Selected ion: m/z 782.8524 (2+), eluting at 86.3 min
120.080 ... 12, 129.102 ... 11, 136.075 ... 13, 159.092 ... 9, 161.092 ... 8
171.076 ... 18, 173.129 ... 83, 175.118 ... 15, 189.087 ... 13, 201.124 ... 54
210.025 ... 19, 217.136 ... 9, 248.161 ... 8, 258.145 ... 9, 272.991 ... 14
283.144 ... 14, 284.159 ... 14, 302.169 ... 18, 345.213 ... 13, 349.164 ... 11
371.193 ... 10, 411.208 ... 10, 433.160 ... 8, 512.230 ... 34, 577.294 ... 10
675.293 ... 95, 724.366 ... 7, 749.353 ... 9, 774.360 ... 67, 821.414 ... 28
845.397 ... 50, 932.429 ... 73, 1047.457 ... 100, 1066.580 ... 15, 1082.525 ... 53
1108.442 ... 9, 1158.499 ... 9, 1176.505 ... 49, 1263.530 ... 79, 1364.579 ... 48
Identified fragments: y1 +R 175.118, y3 +CA 349.164, y4 +Y 512.230, y5 +Y 675.293, y6 +V 774.360, y7 +A 845.397, y8 +S 932.429, y9 +D 1047.457, y10 +E 1176.505, y11 +S 1263.530, y12 +T 1364.579, b2 +SL 201.124, b3 +T 302.169, y10-18 1158.499, b3-18 284.159, b4-18 371.193, a2 173.129, internal-TS-28 161.092, internal-TS-18 171.076, internal-TS 189.087, internal-SAV 258.145, imm(Y) 136.075
Possible peptides:
#1 SLTSEDSAVYYCAR: 99%
Formula: C66H101N17O25S; Monoisotopic mass: 1563.6875 Da; Share of listed intensity explained: 77%; Backbone bonds with an ion: 11 of 13; Stretches of unproven order: S1-L2, C12-A13

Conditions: The sample comes from Homo sapiens. Enzymatic digestion was performed using trypsin. Precursors were fragmented using HCD; instrument: Orbitrap Fusion.